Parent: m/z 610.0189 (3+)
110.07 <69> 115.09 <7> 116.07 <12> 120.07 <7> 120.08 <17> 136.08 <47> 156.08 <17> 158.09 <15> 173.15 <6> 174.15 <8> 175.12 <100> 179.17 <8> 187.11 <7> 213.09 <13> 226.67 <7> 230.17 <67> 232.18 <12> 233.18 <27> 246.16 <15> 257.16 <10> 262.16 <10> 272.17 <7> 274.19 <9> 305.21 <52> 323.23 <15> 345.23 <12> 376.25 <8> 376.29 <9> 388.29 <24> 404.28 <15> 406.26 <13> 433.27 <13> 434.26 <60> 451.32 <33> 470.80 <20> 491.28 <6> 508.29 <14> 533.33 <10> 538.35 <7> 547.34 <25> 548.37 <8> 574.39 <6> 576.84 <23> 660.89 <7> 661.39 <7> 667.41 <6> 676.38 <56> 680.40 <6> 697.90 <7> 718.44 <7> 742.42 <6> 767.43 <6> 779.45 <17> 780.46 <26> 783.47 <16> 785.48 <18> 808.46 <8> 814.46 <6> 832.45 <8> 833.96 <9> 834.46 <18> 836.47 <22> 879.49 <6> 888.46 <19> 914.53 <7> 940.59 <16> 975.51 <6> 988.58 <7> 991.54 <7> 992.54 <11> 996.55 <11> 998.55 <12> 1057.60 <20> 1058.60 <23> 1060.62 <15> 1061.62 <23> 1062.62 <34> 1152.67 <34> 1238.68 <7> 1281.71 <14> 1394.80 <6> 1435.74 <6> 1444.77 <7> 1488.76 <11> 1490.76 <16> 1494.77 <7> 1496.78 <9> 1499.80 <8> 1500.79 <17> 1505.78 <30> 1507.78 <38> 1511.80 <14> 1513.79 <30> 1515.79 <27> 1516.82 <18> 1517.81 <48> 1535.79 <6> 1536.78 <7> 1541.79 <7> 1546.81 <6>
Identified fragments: [(175.12, "y1"), (434.26, "b1"), (676.38, "b3"), (305.21, "cleaved tag"), (136.08, "Y immonium"), (1152.67, "y7"), (547.34, "b2"), (576.84, "y7++"), (470.80, "y5++"), (888.46, "b5"), (940.59, "y5"), (158.09, "y1-NH3"), (508.29, "y4"), (1281.71, "y8"), (406.26, "a1"), (345.23, "y3"), (257.16, "y2-NH3"), (274.19, "y2"), (808.46, "int PDK(+304.21)Y"), (661.39, "b6++ M+1"), (697.90, "y9++"), (914.53, "precursor++"), (660.89, "b6++"), (667.41, "int K(+304.21)YA"), (742.42, "b7++"), (1394.80, "y9"), (879.49, "int PDK(+304.21)YA")]
Ranking:
1) (+304.21)-ELEPDK(+304.21)YAVR	very high
Formula: C70[13C]14H136N16[15N]4O24 | Precursor mass error: -2.1 ppm | From protein: Filamin-B (FLNB, O75369) | Taxon: Homo sapiens | Neutral mass: 1827.035 Da | Termini: one end was not made by the enzyme | Residues the ladder does not order: P4-D5

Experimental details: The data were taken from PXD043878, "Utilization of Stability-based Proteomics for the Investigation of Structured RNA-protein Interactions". Sample origin: Homo sapiens. Conditions of this sample: strain: LNCaP; material: nuclear lysate. Enzyme: trypsin. The measurements used Orbitrap Exploris 480 as the mass spectrometer and HCD for fragmentation.